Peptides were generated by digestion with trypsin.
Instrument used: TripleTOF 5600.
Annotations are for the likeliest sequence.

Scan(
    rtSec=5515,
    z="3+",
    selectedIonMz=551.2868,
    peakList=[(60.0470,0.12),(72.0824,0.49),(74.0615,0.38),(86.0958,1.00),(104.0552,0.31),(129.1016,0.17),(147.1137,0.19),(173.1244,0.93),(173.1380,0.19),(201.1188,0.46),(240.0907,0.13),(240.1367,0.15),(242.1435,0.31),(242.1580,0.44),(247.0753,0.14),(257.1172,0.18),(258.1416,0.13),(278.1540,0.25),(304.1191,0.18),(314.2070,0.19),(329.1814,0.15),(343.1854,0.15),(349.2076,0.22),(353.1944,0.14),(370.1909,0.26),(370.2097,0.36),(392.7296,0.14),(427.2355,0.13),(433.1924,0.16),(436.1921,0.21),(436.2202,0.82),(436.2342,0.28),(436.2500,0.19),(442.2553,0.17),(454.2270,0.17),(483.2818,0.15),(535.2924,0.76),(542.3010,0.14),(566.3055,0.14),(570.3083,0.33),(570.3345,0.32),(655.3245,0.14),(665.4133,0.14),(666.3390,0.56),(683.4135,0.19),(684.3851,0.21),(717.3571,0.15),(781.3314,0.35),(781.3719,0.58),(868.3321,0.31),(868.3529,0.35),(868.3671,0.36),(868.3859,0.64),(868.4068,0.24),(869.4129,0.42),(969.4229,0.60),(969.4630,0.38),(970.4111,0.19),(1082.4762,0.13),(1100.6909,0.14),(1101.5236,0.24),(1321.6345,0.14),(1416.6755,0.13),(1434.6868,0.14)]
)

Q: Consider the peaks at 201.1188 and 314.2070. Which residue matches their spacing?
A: Observed 113.0882, residue mass 113.0841, matched to leucine or isoleucine (L/I).

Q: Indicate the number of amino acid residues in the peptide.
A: 15 residues in total.

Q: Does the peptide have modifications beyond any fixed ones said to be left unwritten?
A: No reportable modification.

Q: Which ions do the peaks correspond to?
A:
mz,ion
147.1137,y1
74.0615,y1++
278.1540,y2
436.2202,y4
535.2924,y5
666.3390,y6
781.3719,y7
868.3859,y8
969.4229,y9
201.1188,b2
314.2070,b3
442.2553,b4
570.3345,b5
683.4135,b6
129.1016,y1-H2O
1321.6345,y12-NH3
1434.6868,y13-NH3
717.3571,y13-H2O++
665.4133,b6-H2O
969.4630,b9-NH3
173.1244,a2
240.1367,VSA-H2O internal
247.0753,DM internal
258.1416,VSA internal
304.1191,TSD internal
370.2097,LQQ internal
60.0470,immonium S
72.0824,immonium V
86.0958,immonium L/I
104.0552,immonium M
970.4111,y9 isotope

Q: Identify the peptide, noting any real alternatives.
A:
1. SLLQQLTSDMVSAMK - 0.99

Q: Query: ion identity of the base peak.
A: That peak, m/z 86.0958, is immonium L/I: the immonium ion of leucine or isoleucine.

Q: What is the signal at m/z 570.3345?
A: The signal at m/z 570.3345 is annotated b5: the first 5 residues (SLLQQ), charge 1+.